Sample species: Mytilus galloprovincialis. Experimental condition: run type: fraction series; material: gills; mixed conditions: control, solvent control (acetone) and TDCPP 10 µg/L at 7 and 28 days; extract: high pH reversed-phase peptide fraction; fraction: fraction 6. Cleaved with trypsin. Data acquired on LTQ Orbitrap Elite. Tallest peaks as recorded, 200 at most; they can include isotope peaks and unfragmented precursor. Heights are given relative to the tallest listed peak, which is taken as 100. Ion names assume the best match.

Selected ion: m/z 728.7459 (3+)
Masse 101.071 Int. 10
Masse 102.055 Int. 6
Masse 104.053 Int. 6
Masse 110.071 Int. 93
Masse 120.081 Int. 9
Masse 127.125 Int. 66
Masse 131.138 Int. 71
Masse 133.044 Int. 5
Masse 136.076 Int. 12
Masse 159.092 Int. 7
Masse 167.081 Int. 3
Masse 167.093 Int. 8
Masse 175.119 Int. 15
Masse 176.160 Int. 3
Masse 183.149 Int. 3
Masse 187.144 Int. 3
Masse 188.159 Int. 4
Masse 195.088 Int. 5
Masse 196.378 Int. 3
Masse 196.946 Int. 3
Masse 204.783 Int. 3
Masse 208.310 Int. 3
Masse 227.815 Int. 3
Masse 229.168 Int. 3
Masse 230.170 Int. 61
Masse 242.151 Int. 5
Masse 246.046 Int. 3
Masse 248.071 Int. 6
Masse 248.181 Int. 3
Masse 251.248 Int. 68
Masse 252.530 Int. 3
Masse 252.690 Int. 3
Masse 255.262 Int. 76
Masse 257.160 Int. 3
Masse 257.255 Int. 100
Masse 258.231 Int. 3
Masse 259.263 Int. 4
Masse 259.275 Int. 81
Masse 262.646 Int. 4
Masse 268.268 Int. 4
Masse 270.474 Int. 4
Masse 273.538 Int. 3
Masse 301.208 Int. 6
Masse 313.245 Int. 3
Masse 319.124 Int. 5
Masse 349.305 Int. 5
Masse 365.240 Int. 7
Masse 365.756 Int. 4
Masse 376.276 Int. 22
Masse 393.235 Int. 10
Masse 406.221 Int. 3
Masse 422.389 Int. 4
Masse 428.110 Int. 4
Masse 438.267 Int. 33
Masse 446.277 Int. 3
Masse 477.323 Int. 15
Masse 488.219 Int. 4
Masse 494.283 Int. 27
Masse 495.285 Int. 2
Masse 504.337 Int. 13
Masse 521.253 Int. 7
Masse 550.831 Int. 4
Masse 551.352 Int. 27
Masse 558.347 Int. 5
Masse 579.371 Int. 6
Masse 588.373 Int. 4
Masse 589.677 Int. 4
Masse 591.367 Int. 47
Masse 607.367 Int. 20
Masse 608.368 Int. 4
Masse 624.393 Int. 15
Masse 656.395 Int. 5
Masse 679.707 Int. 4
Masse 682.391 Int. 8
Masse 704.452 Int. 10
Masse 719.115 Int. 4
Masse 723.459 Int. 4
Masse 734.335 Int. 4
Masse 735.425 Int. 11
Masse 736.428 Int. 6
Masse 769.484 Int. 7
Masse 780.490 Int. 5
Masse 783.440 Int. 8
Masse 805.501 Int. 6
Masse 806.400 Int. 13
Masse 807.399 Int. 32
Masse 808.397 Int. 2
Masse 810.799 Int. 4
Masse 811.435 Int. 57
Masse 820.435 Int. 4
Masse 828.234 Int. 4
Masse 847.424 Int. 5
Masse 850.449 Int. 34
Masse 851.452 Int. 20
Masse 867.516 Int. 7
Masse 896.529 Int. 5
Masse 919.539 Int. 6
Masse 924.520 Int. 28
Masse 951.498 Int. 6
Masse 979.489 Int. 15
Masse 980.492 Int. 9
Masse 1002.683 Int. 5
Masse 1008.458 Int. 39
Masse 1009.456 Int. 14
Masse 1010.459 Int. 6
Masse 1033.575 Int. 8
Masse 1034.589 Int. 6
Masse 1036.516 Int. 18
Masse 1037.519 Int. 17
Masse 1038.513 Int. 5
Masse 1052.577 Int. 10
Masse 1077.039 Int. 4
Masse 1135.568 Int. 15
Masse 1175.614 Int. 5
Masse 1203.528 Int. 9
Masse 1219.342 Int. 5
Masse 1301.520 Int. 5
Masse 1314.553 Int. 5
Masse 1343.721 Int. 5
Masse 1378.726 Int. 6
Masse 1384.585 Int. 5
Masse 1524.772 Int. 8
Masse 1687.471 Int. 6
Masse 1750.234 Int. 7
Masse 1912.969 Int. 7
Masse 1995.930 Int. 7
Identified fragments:
y1 +K[TMT6plex]	376.276
y2 +Q	504.337
y3 +S	591.367
y4 +I	704.452
y5 +T	805.501
y7 +GG	919.539
b1 +[TMT6plex]-A	301.208
b2 +H	438.267
b3 +I	551.352
b4 +M	682.391
b5 +E	811.435
b5^2	406.221
b6 +I	924.520
b7 +Q	1052.577
a5	783.440
a6	896.529
imm. Q	101.071
imm. E	102.055
imm. M	104.053
imm. H	110.071
whole tag	230.170
reporter ion	127.125
reporter ion	131.138
Shortlist:
1. [TMT6plex]-AHIMEIQVNGGTISQK[TMT6plex]: confident
Mods: a TMT 6/10/11-plex tag on the N-terminus and a TMT 6/10/11-plex tag on K16; Molecular formula: C89[13C]8H164N24[15N]2O28S; Mass error: +0.9 ppm; Share of listed intensity explained: 36%; Measured neutral mass: 2183.216 Da